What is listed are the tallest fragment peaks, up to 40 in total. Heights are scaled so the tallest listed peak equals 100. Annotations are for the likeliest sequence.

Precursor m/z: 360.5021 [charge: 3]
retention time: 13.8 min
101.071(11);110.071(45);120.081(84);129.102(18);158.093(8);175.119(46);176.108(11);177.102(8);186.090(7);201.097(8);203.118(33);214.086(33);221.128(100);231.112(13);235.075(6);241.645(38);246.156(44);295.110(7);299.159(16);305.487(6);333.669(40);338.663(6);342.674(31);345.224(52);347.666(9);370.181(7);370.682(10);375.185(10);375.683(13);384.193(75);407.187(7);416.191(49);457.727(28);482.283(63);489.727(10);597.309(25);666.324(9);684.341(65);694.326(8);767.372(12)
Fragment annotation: 221.13: a2 | 120.08: imm(F) | 384.19: y7-64(2+) | 684.34: y6 | 482.28: y4 | 345.22: y3 | 416.19: y7(2+) | 175.12: y1 | 110.07: imm(H) | 246.16: y2 | 333.67: y6-18(2+) | 241.65: y4(2+) | 342.67: y6(2+) | 457.73: y8-64(2+) | 597.31: y5 | 299.16: y5(2+) | 231.11: b2-18 | 767.37: y7-64 | 489.73: y8(2+) | 158.09: y1-17 | 407.19: y7-18(2+) | 295.11: int. FM(ox) | 235.08: int. M(ox)S
First choice: TFM(ox)SDHVAR [high]
Mods: oxidation on M3 | Error: -1.9 ppm | Explained intensity: 81% | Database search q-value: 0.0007 | Neutral mass: 1078.484 Da | Peptide ends: one end was not made by the enzyme | Order not shown by the fragments: none

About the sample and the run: Conditions of this sample: run type: standard; material: synthetic tryptic peptide pool. Measured on Orbitrap Fusion ETD (HCD). Sample: chemically synthesised peptides.